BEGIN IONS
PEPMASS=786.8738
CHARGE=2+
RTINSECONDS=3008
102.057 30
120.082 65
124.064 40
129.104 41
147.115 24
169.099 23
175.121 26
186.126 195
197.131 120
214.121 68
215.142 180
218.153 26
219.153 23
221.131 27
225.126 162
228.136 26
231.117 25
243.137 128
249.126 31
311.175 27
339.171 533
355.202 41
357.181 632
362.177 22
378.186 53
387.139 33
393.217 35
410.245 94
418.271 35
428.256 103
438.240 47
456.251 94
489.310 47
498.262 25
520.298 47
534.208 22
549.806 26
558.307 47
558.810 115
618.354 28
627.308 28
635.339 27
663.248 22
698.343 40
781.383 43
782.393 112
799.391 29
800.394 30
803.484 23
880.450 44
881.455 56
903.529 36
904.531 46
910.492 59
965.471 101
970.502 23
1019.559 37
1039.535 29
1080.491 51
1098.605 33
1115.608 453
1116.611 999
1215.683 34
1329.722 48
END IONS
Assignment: C[+39.9949]KDFEKFDIMTR
P(correct): 40%
Measured neutral mass: 1571.733 Da
Fragment annotation:
ion	m/z
immonium E	102.057
immonium F	120.082
y1	175.121
b3	387.139
y4	520.298
b4	534.208
b5	663.248
y6	782.393
y7	910.492
y8	1039.535

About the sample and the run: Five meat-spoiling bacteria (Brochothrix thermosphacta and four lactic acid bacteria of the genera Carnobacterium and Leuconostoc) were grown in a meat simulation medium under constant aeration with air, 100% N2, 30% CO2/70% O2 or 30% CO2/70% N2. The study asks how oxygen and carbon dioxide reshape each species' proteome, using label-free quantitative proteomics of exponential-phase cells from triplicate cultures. Conditions of this sample: material: bacterial cells; medium: meat simulation medium; time: exponential growth phase. The protease used was trypsin. MS/MS on Q Exactive HF-X, fragmentation by HCD.